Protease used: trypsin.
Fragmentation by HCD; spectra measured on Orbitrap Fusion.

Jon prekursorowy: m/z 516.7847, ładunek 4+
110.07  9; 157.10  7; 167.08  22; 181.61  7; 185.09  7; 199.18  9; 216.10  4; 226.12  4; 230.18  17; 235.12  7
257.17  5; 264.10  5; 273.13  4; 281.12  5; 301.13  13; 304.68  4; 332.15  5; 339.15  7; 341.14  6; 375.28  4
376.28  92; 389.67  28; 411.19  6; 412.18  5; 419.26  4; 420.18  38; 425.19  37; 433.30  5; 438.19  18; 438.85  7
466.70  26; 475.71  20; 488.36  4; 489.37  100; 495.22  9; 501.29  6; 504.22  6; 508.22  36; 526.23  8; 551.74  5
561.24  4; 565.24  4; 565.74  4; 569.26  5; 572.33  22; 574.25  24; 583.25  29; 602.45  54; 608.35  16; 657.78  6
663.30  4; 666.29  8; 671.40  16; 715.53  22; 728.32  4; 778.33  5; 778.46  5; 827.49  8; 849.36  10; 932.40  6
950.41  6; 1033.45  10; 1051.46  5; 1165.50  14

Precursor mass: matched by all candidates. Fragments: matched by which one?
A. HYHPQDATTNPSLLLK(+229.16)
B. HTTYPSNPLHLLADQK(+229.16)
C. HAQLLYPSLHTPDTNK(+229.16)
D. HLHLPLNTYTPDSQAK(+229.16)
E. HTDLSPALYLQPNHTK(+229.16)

The answer is A.

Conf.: 0.99
Annotation:
y3	602.45
y4	715.53
b2	301.13
b3	438.19
b5	663.30
b5++	332.15
b6	778.33
b6++	389.67
b7	849.36
b7++	425.19
b8	950.41
b8++	475.71
b9	1051.46
b9++	526.23
b10	1165.50
b10++	583.25
b3-H2O	420.18
b8-H2O	932.40
b8-H2O++	466.70
b9-H2O	1033.45
b10-H2O++	574.25
b12-H2O++	666.29
a2	273.13
int. PS-CO	157.10
int. PS-H2O	167.08
int. PS	185.09
int. TN	216.10
int. PQ	226.12
int. HP	235.12
int. PQD	341.14
int. PQDA	412.18
immonium H	110.07